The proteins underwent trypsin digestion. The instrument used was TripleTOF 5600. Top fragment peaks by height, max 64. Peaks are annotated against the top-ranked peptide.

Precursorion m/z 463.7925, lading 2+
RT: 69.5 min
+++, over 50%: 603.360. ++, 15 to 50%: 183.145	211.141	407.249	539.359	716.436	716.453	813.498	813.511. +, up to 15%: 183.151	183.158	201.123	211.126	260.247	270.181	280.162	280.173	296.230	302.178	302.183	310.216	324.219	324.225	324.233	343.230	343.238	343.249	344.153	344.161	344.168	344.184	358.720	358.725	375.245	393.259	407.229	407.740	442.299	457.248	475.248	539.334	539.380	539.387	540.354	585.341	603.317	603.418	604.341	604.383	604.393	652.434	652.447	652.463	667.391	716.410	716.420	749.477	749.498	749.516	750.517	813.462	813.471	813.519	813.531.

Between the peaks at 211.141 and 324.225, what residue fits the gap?
The spacing comes out at 113.084. That corresponds to leucine or isoleucine (L/I), residue mass 113.084.

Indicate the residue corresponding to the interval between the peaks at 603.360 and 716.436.
It works out to 113.076, which fits leucine or isoleucine (L/I) (residue mass 113.084).

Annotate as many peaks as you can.
603.360 y5; 407.249 y7^2; 211.141 b2; 539.359 y5-64; 813.498 y7; 716.436 y6; 407.229 y3; 183.151 a2; 344.168 int. PVM[+15.9949]; 343.238 y3-64; 457.248 int. LPVM[+15.9949]; 302.183 y5^2; 324.225 b3; 749.498 y7-64; 270.181 y5-64^2; 296.230 a3; 310.216 int. LPV; 358.725 y6^2; 667.391 b6

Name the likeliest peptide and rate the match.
{"IPLPVM[+15.9949]LK": "98%"}

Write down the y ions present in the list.
y3, y5, y6 and y7.